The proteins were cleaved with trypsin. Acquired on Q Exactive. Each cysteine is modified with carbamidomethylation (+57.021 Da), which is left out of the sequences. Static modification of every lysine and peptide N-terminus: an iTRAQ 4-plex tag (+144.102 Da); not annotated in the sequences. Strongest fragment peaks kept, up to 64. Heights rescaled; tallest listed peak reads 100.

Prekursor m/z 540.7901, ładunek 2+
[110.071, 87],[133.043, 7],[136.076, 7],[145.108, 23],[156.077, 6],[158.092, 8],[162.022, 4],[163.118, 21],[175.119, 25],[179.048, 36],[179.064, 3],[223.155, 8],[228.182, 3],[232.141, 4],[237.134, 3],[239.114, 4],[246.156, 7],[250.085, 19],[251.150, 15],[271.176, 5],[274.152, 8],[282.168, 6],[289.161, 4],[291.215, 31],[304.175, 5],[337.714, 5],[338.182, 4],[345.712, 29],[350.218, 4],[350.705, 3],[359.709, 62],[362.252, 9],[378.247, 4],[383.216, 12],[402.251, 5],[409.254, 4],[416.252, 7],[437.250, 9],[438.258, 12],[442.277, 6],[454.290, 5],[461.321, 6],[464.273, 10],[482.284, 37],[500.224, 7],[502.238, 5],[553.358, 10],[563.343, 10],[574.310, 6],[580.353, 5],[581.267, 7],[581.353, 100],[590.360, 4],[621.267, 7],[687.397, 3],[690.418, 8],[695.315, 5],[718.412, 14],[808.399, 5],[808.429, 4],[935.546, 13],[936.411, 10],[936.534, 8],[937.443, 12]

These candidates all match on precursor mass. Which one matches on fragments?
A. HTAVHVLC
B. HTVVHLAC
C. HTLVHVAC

Final answer: B, HTVVHLAC. Tally of matched b and y ions: 3 for A, 10 for B and 5 for C.

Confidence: 99%
Peak annotations: 110.071 (immonium H), 133.043 (immonium C(cam)), 145.108 (intact tag), 179.048 (y1), 223.155 (int. HL-28), 237.134 (int. VH), 250.085 (y2), 251.150 (int. HL), 282.168 (b1), 350.218 (int. VHL), 350.705 (b5-18^2), 359.709 (b5^2), 383.216 (b2), 416.252 (b6^2), 437.250 (int. TVVH), 454.290 (a3), 464.273 (b3-18), 482.284 (b3), 500.224 (y4), 553.358 (a4), 563.343 (b4-18), 581.353 (b4), 690.418 (a5), 718.412 (b5)